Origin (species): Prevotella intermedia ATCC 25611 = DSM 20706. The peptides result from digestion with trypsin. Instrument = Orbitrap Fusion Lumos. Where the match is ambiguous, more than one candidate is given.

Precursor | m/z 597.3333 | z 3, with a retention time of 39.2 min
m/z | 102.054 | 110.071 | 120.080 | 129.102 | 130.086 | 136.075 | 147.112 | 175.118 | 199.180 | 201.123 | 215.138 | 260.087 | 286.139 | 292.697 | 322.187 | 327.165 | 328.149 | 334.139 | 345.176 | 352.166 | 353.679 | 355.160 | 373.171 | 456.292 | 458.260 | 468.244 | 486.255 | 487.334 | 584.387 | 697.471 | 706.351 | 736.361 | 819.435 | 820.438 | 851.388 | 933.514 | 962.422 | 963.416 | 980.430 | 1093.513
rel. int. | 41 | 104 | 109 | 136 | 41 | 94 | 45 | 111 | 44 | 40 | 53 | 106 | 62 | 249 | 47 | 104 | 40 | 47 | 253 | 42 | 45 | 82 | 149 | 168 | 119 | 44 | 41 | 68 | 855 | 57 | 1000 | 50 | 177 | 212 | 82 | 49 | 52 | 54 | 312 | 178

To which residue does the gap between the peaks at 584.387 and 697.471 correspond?
Here the gap is 113.084, a match for leucine or isoleucine (L/I) with its residue mass of 113.084.

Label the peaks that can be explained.
| m/z | ion |
|---|---|
| 584.387 | y5 |
| 980.430 | b8 |
| 292.697 | y5++ |
| 1093.513 | b9 |
| 129.102 | y1-H2O |
| 110.071 | Imm-H |
| 851.388 | b7 |
| 487.334 | y4 |
| 697.471 | y6 |
| 215.138 | a2 |
| 962.422 | b8-H2O |
| 736.361 | b6 |
| 147.112 | y1 |
| 102.054 | a1 |
| 130.086 | y1-NH3 |

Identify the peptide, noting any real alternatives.
ELHENLDELIPAIRK
How sure: 99%
Alternative assignments: -

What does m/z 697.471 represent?
The signal at m/z 697.471 corresponds to y6, namely the last 6 residues (IPAIRK), charge 1+.

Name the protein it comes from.
Urocanate hydratase (hutU, A0A2A6EE48), residues 287 to 301.

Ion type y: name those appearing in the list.
y1, y4, y5 and y6.